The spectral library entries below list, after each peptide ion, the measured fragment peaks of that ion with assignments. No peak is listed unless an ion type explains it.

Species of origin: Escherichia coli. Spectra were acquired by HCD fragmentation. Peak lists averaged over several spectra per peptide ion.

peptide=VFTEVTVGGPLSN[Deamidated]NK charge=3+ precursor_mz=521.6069
120.079:45 immonium F
129.101:43 y1-H2O
130.085:11 y1-NH3
147.111:33 y1
212.101:20 internal-GGP
219.146:47 a2
231.096:22 internal-TE
247.142:29 b2
261.153:89 y2
337.176:90 y6++
376.178:29 y3
413.202:26 internal-PLSN[Deamidated]
463.209:80 y4
477.234:26 b4
576.293:53 b5
659.330:52 b6-H2O
673.343:45 y6
677.345:15 b6
730.363:32 y7
787.384:100 y8
886.448:19 y9
Reliability: high
Alternatives: VFTEVTVGGPLSNN[Deamidated]K: very low